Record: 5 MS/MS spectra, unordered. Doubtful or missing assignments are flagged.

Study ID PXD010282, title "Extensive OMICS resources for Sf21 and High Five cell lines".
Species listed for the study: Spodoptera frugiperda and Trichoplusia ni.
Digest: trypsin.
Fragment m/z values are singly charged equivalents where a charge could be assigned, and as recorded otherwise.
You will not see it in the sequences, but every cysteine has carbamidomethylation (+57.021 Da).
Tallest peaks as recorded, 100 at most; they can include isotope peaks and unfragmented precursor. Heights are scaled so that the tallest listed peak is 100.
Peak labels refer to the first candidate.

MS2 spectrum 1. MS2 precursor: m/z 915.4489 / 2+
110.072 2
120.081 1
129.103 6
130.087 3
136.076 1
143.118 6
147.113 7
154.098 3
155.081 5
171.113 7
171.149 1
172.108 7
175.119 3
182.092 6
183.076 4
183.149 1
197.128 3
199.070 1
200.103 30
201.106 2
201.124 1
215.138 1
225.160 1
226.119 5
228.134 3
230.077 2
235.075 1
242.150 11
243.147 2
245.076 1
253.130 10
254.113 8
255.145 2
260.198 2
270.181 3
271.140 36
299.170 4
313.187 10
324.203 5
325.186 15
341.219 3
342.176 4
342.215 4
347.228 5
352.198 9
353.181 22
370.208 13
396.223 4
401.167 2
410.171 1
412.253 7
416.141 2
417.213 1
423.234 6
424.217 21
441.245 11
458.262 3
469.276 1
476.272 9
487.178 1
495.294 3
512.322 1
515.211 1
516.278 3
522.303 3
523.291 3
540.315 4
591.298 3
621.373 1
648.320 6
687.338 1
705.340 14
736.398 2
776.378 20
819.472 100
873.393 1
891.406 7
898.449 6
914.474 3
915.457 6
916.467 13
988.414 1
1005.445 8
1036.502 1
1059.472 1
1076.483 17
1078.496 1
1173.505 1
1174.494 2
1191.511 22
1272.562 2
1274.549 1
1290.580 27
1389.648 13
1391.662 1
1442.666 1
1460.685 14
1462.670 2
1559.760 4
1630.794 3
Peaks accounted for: none
ID: none found

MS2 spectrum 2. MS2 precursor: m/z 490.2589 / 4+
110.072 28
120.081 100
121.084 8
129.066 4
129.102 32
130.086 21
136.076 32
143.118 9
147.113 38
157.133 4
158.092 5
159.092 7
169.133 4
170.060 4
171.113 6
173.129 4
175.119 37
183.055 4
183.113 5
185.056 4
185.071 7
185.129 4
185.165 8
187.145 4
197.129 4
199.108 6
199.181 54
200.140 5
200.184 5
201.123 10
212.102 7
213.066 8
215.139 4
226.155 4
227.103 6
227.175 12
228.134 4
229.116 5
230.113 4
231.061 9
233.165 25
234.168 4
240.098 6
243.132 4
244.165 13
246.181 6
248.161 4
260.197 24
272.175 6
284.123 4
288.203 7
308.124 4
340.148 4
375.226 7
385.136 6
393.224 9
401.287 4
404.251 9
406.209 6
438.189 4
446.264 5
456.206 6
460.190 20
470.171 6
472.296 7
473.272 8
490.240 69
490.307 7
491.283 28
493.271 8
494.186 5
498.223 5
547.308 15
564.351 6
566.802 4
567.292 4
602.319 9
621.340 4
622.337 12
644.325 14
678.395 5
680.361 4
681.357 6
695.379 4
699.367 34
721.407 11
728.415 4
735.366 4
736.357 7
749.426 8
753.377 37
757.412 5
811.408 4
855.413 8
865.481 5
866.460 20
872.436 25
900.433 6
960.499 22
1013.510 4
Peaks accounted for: none
ID: no peptide assigned

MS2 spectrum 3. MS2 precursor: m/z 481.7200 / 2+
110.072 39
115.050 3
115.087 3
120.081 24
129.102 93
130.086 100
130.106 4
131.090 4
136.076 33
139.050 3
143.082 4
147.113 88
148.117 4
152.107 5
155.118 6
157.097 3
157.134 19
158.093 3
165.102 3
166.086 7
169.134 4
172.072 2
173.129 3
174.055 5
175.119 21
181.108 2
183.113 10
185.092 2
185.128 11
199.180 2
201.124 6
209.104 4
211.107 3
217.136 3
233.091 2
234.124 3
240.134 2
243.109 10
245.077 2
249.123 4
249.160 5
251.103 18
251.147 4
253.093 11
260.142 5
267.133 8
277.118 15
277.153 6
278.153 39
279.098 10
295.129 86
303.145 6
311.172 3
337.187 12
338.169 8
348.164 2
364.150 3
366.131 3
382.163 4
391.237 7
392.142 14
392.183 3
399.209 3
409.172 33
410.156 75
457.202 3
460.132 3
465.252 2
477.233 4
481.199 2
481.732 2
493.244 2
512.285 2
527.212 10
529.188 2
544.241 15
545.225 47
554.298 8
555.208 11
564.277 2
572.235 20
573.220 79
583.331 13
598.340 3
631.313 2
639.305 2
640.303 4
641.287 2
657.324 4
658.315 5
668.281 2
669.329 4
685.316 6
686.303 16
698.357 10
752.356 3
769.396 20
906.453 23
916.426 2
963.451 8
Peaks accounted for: none
ID: no confident match

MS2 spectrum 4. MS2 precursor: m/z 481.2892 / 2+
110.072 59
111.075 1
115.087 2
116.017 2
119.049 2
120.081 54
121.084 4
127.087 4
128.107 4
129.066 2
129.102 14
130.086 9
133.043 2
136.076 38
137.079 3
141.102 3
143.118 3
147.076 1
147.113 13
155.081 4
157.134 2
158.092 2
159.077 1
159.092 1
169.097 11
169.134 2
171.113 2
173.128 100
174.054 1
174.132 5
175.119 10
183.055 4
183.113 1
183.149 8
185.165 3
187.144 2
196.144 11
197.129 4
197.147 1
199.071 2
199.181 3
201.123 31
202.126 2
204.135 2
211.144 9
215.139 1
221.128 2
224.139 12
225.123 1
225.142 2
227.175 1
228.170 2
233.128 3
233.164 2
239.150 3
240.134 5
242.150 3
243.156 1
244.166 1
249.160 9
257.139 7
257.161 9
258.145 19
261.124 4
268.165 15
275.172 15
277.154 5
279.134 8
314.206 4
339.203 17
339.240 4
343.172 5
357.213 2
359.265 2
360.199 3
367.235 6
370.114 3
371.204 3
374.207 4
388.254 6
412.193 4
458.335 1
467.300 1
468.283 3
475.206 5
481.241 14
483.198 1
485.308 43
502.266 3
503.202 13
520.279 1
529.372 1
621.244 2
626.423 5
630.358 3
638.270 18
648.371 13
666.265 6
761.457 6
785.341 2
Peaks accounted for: 129.10 (y1-H2O); 130.09 (y1-NH3); 136.08 (immonium Y); 137.08 (immonium Y isotope); 147.11 (y1); 173.13 (a2); 174.13 (a2 isotope); 183.11 (b2-H2O); 183.15 (int PL-CO); 199.18 (int LL-CO); 201.12 (b2); 202.13 (b2 isotope); 211.14 (int PL); 227.18 (int LL); 233.13 (int YP-CO); 242.15 (int LQ); 243.16 (y4 2+); 249.16 (int LY-CO); 257.16 (y2-H2O); 258.15 (y2-NH3); 261.12 (int YP); 275.17 (y2); 277.15 (int LY); 314.21 (b3); 339.20 (int PLQ); 374.21 (int LYP); 388.25 (y3); 467.30 (y4-H2O); 468.28 (y4-NH3); 485.31 (y4); 502.27 (int YPLQ); 648.37 (y5); 761.46 (y6)
ID: SLLYPLQK
Match probability: 95%
Formula: C46H76N10O12
Mass error: -0.6 ppm

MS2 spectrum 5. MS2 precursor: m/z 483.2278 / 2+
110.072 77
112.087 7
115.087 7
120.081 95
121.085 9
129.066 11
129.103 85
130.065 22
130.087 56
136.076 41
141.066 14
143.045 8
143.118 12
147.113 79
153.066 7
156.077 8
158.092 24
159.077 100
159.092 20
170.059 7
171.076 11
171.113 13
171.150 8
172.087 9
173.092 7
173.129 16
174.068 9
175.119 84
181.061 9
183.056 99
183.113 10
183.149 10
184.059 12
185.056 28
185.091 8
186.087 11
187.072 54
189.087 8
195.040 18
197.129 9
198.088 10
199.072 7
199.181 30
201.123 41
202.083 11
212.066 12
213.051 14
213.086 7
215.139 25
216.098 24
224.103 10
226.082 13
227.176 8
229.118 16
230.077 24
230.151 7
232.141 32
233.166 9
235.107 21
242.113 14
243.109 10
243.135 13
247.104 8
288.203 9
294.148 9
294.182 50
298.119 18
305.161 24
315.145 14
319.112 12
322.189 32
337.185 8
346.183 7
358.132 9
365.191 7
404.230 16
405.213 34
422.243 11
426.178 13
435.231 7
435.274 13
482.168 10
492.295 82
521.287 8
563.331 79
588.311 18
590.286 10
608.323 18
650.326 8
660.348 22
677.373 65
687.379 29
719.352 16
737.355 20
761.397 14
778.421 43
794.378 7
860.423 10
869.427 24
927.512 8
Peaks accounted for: 120.08 (immonium F); 121.09 (immonium F isotope); 129.10 (y1-H2O); 130.09 (y1-NH3); 147.11 (y1); 159.09 (immonium W); 202.08 (a2); 212.07 (b2-H2O); 213.05 (b2-NH3); 230.08 (b2); 294.18 (y2); 358.13 (b3); 404.23 (y3-H2O); 405.21 (y3-NH3); 422.24 (y3); 608.32 (y4); 719.35 (y5-NH3)
ID: DNQWQFK
Match probability: 80%
Other contenders: none of these (prob. 20%)